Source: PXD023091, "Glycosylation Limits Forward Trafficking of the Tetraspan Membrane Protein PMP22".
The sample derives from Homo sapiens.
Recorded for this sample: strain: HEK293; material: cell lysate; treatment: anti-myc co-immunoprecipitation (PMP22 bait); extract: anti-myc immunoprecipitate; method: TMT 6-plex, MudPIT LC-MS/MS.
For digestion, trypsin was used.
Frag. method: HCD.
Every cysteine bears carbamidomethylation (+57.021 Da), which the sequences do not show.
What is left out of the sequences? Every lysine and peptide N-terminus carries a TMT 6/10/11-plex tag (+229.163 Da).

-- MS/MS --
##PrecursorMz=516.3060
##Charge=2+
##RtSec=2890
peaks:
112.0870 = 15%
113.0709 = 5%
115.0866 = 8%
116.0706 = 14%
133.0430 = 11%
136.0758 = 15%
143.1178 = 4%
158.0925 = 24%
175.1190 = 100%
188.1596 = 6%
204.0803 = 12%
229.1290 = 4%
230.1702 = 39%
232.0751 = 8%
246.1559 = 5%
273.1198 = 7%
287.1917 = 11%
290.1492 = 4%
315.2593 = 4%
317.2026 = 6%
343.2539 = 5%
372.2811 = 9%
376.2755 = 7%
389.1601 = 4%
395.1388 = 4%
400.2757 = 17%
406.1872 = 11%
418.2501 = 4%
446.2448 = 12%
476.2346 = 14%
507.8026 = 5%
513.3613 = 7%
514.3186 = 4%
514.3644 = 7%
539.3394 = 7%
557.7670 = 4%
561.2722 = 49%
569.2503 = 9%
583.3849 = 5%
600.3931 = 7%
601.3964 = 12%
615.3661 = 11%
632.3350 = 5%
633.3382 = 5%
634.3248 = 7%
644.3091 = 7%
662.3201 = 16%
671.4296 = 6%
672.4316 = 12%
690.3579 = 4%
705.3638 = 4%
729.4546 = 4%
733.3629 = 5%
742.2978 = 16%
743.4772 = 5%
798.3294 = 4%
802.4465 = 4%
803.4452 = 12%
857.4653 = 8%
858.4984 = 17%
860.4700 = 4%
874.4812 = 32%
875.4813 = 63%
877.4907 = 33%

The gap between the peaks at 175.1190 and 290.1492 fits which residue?
The match is aspartate (D): gap 115.0302, residue mass 115.0269.

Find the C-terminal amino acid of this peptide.
R, that is, arginine.

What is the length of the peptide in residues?
Residue count: 8.

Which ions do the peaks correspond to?
  175.12 y1 +R
  290.15 y2 +D
  632.34 y6
  287.19 b1 +G
  400.28 b2 +I
  513.36 b3 +I
  600.39 b4 +S
  671.43 b5 +A
  158.09 y1-NH3
  273.12 y2-NH3
  372.28 a2
  112.09 R-NH3 immonium
  230.17 intact tag

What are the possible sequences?
GIISAADR
Conf.: 0.99